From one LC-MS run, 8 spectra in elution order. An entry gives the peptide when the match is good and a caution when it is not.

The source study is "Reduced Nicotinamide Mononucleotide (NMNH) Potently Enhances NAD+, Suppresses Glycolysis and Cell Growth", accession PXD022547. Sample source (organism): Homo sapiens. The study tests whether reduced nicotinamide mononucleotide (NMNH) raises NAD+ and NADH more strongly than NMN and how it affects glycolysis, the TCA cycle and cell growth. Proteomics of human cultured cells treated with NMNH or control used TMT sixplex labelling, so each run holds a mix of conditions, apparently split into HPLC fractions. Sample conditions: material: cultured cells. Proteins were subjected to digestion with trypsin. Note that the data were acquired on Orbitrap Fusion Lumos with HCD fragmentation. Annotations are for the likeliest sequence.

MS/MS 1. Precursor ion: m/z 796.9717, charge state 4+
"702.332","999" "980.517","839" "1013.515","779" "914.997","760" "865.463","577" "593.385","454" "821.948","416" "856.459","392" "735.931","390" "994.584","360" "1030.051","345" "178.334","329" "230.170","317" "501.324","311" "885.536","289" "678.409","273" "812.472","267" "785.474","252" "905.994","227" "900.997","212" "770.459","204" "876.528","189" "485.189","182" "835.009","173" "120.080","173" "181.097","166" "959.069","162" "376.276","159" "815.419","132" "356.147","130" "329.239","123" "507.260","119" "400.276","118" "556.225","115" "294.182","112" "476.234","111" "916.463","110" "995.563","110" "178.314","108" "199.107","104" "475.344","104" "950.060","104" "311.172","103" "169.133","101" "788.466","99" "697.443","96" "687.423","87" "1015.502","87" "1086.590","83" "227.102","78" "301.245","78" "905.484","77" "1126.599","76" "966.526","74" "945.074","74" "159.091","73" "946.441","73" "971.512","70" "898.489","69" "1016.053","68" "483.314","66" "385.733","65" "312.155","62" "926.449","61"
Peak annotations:
| m/z | ion |
|---|---|
| 376.276 | y1 +K(+229.16) |
| 475.344 | y2 +V |
| 687.423 | y4 +T(-18.01)E |
| 788.466 | y5 +T |
| 329.239 | b1 +(+229.16)-V |
| 593.385 | b7(2+) |
| 735.931 | b10(2+) +PGM |
| 785.474 | b11(2+) +V |
| 835.009 | b12(2+) +V |
| 885.536 | b13(2+) +T |
| 959.069 | b14(2+) +F |
| 994.584 | b15(2+) +A |
| 294.182 | y3-NH3(2+) |
| 770.459 | y5-H2O |
| 385.733 | y5-H2O(2+) |
| 914.997 | y15-NH3(2+) |
| 876.528 | b13-H2O(2+) |
| 950.060 | b14-H2O(2+) |
| 301.245 | a1 |
| 311.172 | internal PVN |
| 312.155 | internal T(-18.01)EV |
| 120.080 | immonium F |
| 230.170 | tag ion |
Proposed peptides:
1. (+229.16)-VETGVLK(+229.16)PGMVVTFAPVNVTT(-18.01)EVK(+229.16) (toss-up, 60%)
2. (+229.16)-VETGVLK(+229.16)PGMVVTFAPVNVTTE(-18.01)VK(+229.16) (long shot, 20%)
3. (+229.16)-VETGVLK(+229.16)PGMVVTFAPVNVT(-18.01)TEVK(+229.16) (long shot, 10%)
The fragments leave the site open.

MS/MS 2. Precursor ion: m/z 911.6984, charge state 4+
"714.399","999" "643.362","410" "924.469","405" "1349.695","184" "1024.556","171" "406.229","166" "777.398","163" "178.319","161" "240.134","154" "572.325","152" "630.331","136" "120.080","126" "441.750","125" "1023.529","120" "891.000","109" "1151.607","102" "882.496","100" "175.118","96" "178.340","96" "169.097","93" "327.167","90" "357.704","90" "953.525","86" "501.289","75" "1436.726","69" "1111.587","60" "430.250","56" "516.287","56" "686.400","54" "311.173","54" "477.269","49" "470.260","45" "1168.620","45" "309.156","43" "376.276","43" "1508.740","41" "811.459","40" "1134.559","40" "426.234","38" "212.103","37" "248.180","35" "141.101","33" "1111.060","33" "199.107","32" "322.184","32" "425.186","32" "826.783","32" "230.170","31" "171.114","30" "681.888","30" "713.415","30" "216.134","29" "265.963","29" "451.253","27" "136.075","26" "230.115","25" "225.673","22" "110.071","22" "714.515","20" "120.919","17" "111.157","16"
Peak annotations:
| m/z | ion |
|---|---|
| 175.118 | y1 +R |
| 516.287 | y5 |
| 630.331 | y6 +N |
| 777.398 | y7 +F |
| 924.469 | y8 +F |
| 1023.529 | y9 +V |
| 1151.607 | y10 +Q |
| 1349.695 | y12 +PT |
| 1436.726 | y13 +S |
| 430.250 | b2 +(+229.16)-AE |
| 501.289 | b3 +A |
| 572.325 | b4 +A |
| 643.362 | b5 +A |
| 714.399 | b6 +A |
| 811.459 | b7 +P |
| 882.496 | b8 +A |
| 953.525 | b9 +A |
| 1024.556 | b10 +A |
| 1111.587 | b11 +S |
| 1168.620 | b12 +G |
| 1134.559 | y10-NH3 |
| 686.400 | a6 |
| 141.101 | internal AP-CO |
| 169.097 | internal AP |
| 171.114 | internal PT-CO |
| 199.107 | internal PT |
| 212.103 | internal PN |
| 230.115 | internal TQ |
| 240.134 | internal AAP |
| 309.156 | internal PTQ-H2O |
| 311.173 | internal AAAP |
| 327.167 | internal PTQ |
| 426.234 | internal PTQV |
| 120.080 | immonium F |
| 230.170 | tag ion |
Proposed peptides:
1. (+229.16)-AEAAAAPAAASGPNQM(+15.99)SFTFASPTQVFFNGANVR (very likely, 95%)
Modified residues: a TMT 6/10/11-plex tag on the N-terminus and oxidation on M16 | Calculated monoisotopic mass: 3642.7728 Da | Protein match: ATP synthase F(1) complex subunit delta, mitochondrial (ATP5F1D, P30049) | Species: Homo sapiens | Termini: one end was not made by the enzyme

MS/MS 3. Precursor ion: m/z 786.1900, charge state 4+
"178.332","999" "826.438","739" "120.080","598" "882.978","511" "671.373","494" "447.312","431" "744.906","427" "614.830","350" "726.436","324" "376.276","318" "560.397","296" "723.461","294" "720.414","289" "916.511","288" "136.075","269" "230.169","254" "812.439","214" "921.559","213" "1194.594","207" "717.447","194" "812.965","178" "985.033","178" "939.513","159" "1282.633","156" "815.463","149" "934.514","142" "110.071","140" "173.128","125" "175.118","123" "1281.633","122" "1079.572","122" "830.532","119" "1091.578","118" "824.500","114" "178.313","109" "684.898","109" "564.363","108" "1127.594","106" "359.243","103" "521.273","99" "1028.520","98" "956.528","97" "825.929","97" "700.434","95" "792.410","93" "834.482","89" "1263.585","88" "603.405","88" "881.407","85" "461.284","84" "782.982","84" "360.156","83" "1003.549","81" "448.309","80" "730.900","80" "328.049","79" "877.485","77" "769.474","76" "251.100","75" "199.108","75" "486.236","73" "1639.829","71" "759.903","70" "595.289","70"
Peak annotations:
| m/z | ion |
|---|---|
| 376.276 | y1 +K(+229.16) |
| 447.312 | y2 +A |
| 560.397 | y3 +L |
| 723.461 | y4 +Y |
| 824.500 | y5 +T |
| 921.559 | y6 +P |
| 461.284 | y6(2+) |
| 614.830 | b8(2+) |
| 671.373 | b9(2+) +L |
| 744.906 | b10(2+) +F |
| 826.438 | b11(2+) +Y |
| 882.978 | b12(2+) +L |
| 939.513 | b13(2+) +L |
| 1003.549 | b14(2+) +Q |
| 199.108 | internal PT |
| 110.071 | immonium H |
| 120.080 | immonium F |
| 136.075 | immonium Y |
| 230.169 | tag ion |
Proposed peptides:
1. EK(+229.16)LEAYQHLFYLLQTNPTYLAK(+229.16) (near certain, 99%)
Modified residues: a TMT 6/10/11-plex tag on K2 and a TMT 6/10/11-plex tag on K22 | Calculated monoisotopic mass: 3140.7316 Da | Protein match: Ras GTPase-activating-like protein IQGAP1 (IQGAP1, P46940) | Species: Homo sapiens

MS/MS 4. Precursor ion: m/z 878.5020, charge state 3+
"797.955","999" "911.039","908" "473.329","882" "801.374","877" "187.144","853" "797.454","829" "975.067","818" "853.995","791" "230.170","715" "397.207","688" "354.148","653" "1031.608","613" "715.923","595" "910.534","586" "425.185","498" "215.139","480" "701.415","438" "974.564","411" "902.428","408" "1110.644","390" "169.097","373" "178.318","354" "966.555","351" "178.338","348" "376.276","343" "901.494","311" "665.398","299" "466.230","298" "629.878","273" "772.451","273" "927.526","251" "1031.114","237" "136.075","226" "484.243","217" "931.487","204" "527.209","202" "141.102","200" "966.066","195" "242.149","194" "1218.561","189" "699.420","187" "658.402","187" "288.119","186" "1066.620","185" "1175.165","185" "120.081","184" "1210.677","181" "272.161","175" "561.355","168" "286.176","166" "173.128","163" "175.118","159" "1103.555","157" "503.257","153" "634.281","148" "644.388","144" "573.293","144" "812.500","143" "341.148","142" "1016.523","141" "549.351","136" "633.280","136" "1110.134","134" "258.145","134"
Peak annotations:
| m/z | ion |
|---|---|
| 376.276 | y1 +K(+229.16) |
| 473.329 | y2 +P |
| 644.388 | y4 +GN |
| 701.415 | y5 +G |
| 772.451 | y6 +A |
| 901.494 | y7 +E |
| 629.878 | y8(2+) +K(+229.16) |
| 665.398 | y9(2+) +A |
| 715.923 | y10(2+) +T |
| 797.454 | y11(2+) +Y |
| 853.995 | y12(2+) +L |
| 910.534 | y13(2+) +L |
| 974.564 | y14(2+) +Q |
| 1031.114 | y15(2+) +L |
| 1066.620 | y16(2+) +A |
| 1110.134 | y17(2+) +S |
| 215.139 | b2 +TL |
| 286.176 | b3 +A |
| 573.293 | b6 +ESA |
| 397.207 | b4-H2O |
| 484.243 | b5-H2O |
| 187.144 | a2 |
| 242.149 | internal LQ |
| 272.161 | internal SAL |
| 288.119 | internal AES |
| 136.075 | immonium Y |
| 230.170 | tag ion |
| 797.955 | y11(2+) M+1 |
| 911.039 | y13(2+) M+1 |
| 975.067 | y14(2+) M+1 |
Proposed peptides:
1. TLAESALQLLYTAK(+229.16)EAGGNPK(+229.16) (near certain, 99%)
Modified residues: a TMT 6/10/11-plex tag on K14 and a TMT 6/10/11-plex tag on K21 | Calculated monoisotopic mass: 2632.4842 Da | Protein match: Talin-1 (TLN1, Q9Y490) | Species: Homo sapiens

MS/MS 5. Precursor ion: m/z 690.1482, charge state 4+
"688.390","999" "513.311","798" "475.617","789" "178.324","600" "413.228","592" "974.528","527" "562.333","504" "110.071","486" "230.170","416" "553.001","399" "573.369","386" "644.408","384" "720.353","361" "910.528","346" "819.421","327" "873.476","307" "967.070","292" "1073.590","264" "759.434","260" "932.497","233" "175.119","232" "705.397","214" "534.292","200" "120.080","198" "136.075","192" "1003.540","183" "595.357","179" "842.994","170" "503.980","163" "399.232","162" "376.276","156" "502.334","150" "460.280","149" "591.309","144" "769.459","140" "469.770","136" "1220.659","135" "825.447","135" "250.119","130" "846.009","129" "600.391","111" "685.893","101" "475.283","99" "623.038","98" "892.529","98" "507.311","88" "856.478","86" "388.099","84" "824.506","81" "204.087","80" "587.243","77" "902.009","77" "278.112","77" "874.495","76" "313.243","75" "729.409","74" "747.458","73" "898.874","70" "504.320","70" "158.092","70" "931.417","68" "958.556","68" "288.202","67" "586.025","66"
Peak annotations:
| m/z | ion |
|---|---|
| 175.119 | y1 +R |
| 288.202 | y2 +L |
| 502.334 | y4 +TI |
| 644.408 | y6 +AA |
| 759.434 | y7 +D |
| 873.476 | y8 +N |
| 974.528 | y9 +T |
| 1073.590 | y10 +V |
| 1220.659 | y11 +F |
| 846.009 | y13(2+) +K(+229.16)L |
| 910.528 | y14(2+) +E |
| 967.070 | y15(2+) +L |
| 460.280 | b2 +(+229.16)-MV |
| 573.369 | b3 +I |
| 688.390 | b4 +N(+0.98) |
| 825.447 | b5 +H |
| 413.228 | b5(2+) |
| 469.770 | b6(2+) +L |
| 534.292 | b7(2+) +E |
| 475.617 | b8(3+) +K(+229.16) |
| 769.459 | b9(2+) +L |
| 513.311 | b9(3+) |
| 842.994 | b10(2+) +F |
| 562.333 | b10(3+) |
| 892.529 | b11(2+) +V |
| 595.357 | b11(3+) |
| 705.397 | b14(3+) +TND |
| 158.092 | y1-NH3 |
| 902.009 | y14-NH3(2+) |
| 958.556 | y15-NH3(2+) |
| 685.893 | precursor-NH3(4+) |
| 600.391 | internal LEK(+229.16) |
| 747.458 | internal EK(+229.16)LF |
| 110.071 | immonium H |
| 120.080 | immonium F |
| 230.170 | tag ion |
Proposed peptides:
1. (+229.16)-MVIN(+0.98)HLEK(+229.16)LFVTNDAATILR (near certain, 98%)
Modified residues: a TMT 6/10/11-plex tag on the N-terminus, deamidation on N4 and a TMT 6/10/11-plex tag on K8 | Calculated monoisotopic mass: 2756.5665 Da | Protein match: T-complex protein 1 subunit theta (CCT8, P50990) | Species: Homo sapiens

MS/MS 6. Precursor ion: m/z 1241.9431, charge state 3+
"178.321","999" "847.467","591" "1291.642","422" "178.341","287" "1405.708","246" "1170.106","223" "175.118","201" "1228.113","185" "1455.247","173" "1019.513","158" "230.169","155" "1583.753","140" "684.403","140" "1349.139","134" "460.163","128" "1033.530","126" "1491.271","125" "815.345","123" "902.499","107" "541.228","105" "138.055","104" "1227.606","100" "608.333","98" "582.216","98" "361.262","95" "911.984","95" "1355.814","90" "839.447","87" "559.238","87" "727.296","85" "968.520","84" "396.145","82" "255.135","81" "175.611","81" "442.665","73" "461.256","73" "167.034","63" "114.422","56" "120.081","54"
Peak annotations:
| m/z | ion |
|---|---|
| 175.118 | y1 +R |
| 684.403 | y6 |
| 847.467 | y7 +Y |
| 1019.513 | y9 +GD |
| 839.447 | y13(2+) |
| 1033.530 | y17(2+) |
| 1170.106 | y19(2+) +C(+57.02)I |
| 1227.606 | y20(2+) +D |
| 1291.642 | y22(2+) +GA |
| 1349.139 | y23(2+) +D |
| 1405.708 | y24(2+) +L |
| 1455.247 | y25(2+) +V |
| 460.163 | b5 |
| 559.238 | b6 +V |
| 815.345 | b9 +ANA |
| 541.228 | b6-H2O |
| 727.296 | b8-NH3 |
| 230.169 | tag ion |
| 1228.113 | y20(2+) M+1 |
Proposed peptides:
1. AEGSDVANAVLDGADC(+57.02)IMLSGETAK(+229.16)GDYPLEAVR (very likely, 90%)
Modified residues: carbamidomethylation on C16 and a TMT 6/10/11-plex tag on K25 | Calculated monoisotopic mass: 3722.7970 Da | Protein match: Pyruvate kinase PKM (PKM, P14618) | Species: Homo sapiens

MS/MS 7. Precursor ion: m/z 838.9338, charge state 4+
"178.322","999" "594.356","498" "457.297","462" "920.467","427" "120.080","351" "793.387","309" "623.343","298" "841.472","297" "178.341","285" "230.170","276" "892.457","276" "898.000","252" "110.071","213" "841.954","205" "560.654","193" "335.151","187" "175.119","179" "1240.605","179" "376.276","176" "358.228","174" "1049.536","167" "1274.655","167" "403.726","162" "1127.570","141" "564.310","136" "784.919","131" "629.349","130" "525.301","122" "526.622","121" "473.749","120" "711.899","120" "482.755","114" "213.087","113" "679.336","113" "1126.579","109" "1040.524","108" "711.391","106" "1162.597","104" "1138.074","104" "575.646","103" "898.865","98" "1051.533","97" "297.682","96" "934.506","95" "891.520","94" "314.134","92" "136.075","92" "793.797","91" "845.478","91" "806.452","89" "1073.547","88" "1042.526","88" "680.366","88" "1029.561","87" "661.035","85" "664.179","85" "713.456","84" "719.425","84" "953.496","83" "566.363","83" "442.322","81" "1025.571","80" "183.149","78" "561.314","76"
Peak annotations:
| m/z | ion |
|---|---|
| 175.119 | y1 +R |
| 564.310 | y4 +IFE |
| 679.336 | y5 +D |
| 793.387 | y6 +N |
| 892.457 | y7 +V |
| 1240.605 | y10 +NSF |
| 1138.074 | y18(2+) |
| 358.228 | b1 +(+229.16)-Q |
| 457.297 | b2 +V |
| 594.356 | b3 +H |
| 297.682 | b3(2+) |
| 403.726 | b5(2+) +PD |
| 482.755 | b7(2+) +TG |
| 560.654 | b12(3+) |
| 934.506 | b14(2+) +MG |
| 623.343 | b14(3+) |
| 661.035 | b15(3+) +I |
| 1042.526 | y16-NH3(2+) |
| 473.749 | b7-H2O(2+) |
| 566.363 | a3 |
| 213.087 | internal PD |
| 314.134 | internal PDT |
| 110.071 | immonium H |
| 120.080 | immonium F |
| 230.170 | tag ion |
Proposed peptides:
1. (+229.16)-QVHPDTGISSK(+229.16)AMGIMNSFVNDIFER with an M+1 precursor (very likely, 95%)
Modified residues: a TMT 6/10/11-plex tag on the N-terminus and a TMT 6/10/11-plex tag on K11 | Calculated monoisotopic mass: 3350.7157 Da

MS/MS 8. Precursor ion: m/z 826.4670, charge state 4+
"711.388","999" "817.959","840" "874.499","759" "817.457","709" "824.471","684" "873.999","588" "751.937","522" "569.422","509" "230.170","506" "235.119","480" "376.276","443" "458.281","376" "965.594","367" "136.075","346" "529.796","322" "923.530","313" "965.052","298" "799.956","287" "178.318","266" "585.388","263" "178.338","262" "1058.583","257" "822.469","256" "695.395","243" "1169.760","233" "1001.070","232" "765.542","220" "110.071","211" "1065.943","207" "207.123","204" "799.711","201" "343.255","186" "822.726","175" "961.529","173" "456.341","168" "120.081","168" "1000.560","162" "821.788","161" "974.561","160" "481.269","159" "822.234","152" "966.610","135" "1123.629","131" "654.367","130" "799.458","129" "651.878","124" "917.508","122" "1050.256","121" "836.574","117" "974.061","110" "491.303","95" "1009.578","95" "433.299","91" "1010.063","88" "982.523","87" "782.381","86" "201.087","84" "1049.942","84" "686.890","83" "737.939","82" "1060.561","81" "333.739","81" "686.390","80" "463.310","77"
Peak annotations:
| m/z | ion |
|---|---|
| 376.276 | y1 +K(+229.16) |
| 491.303 | y2 +D |
| 654.367 | y3 +Y |
| 711.388 | y4 +G |
| 824.471 | y5 +I |
| 961.529 | y6 +H |
| 481.269 | y6(2+) |
| 1058.583 | y7 +P |
| 529.796 | y7(2+) |
| 343.255 | b1 +(+229.16)-I |
| 458.281 | b2 +N(+0.98) |
| 651.878 | b7(2+) |
| 695.395 | b8(2+) +S |
| 751.937 | b9(2+) +L |
| 817.457 | b10(2+) +M |
| 873.999 | b11(2+) +L |
| 923.530 | b12(2+) +V |
| 974.061 | b13(2+) +T |
| 1009.578 | b14(2+) +A |
| 686.390 | b8-H2O(2+) |
| 965.052 | b13-H2O(2+) |
| 207.123 | internal PH-CO |
| 235.119 | internal PH |
| 110.071 | immonium H |
| 136.075 | immonium Y |
| 230.170 | tag ion |
| 686.890 | b8-H2O(2+) M+1 |
| 817.959 | b10(2+) M+1 |
| 874.499 | b11(2+) M+1 |
| 974.561 | b13(2+) M+1 |
Proposed peptides:
1. (+229.16)-IN(+0.98)K(+229.16)LMNESLMLVTALNPHIGYDK(+229.16) (very likely, 95%)
Modified residues: a TMT 6/10/11-plex tag on the N-terminus, deamidation on N2, a TMT 6/10/11-plex tag on K3 and a TMT 6/10/11-plex tag on K23 | Calculated monoisotopic mass: 3301.8387 Da | Protein match: Fumarate hydratase, mitochondrial (FH, P07954) | Species: Homo sapiens